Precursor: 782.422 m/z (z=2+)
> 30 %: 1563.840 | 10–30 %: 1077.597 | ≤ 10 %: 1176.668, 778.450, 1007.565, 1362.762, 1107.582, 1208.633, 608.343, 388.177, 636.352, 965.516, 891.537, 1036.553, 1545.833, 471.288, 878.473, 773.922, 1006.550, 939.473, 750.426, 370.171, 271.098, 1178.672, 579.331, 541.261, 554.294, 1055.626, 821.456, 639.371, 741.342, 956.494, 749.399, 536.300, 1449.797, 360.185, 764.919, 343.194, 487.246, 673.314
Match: NSSVVADIAVHNPLK [99%]
Modifications: none | Molecular formula: C68H114N20O22 | Monoisotopic mass: 1562.8417 Da | Matched intensity: 77% | Backbone bonds with an ion: 9 of 14 | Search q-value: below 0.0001 | Taxon: Periconia digitata | Residues whose order the peaks leave open: S3-V4, A9-V10, N12-K15
Annotation: 471.288 is y4, 608.343 is y5, 778.450 is y7, 891.537 is y8, 1006.550 is y9, 1077.597 is y10, 1176.668 is y11, 1362.762 is y13, 1449.797 is y14, 388.177 is b4, 487.246 is b5, 673.314 is b7, 956.494 is b10, 271.098 is b3-H2O, 370.171 is b4-H2O, 541.261 is b6-NH3, 939.473 is b10-NH3, 360.185 is a4, 773.922 is precursor-NH3++, 1563.840 is precursor

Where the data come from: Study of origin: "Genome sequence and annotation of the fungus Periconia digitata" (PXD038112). The sample was sourced from Periconia digitata. Recorded for this sample: strain: Y3 (CNCM I-4278); material: mycelium. The protease used was trypsin. MS/MS acquired on timsTOF Pro.